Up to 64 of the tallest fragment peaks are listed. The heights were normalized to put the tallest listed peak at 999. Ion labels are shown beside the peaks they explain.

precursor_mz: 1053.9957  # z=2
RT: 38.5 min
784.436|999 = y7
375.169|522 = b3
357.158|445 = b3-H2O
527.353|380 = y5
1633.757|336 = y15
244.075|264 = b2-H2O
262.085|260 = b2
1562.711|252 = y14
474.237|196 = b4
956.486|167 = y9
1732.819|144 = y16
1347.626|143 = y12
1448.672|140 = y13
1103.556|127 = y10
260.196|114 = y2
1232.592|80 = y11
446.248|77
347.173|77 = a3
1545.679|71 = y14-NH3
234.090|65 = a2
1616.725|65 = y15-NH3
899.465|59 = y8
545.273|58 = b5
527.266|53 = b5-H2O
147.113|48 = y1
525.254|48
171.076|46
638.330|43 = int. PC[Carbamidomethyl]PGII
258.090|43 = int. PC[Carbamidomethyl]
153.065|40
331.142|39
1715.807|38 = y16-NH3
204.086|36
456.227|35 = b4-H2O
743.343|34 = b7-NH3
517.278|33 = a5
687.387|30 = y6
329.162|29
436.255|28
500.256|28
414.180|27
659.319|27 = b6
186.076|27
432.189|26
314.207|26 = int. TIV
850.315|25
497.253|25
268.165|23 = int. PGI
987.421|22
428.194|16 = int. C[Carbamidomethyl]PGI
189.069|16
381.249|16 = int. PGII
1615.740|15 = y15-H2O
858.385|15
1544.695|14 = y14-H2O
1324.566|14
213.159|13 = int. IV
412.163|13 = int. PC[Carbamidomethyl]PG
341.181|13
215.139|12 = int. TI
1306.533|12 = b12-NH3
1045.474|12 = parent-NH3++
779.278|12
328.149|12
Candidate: C[Carbamidomethyl]TIVANTDEFGDPC[Carbamidomethyl]PGIIK
Conf.: confident
Chemical formula: C90H143N23O31S2
Calculated monoisotopic mass: 2105.9762 Da
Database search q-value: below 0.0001
Protein match: SUEL-type lectin domain-containing protein (NEZAVI_LOCUS10543, A0A9P0HGU7)
Organism: Nezara viridula
Order taken from the database: C1-T2, P15-I17

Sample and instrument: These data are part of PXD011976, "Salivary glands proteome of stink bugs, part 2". Taxonomy: Nezara viridula. The protease used was trypsin. MS instrument: Q Exactive Plus.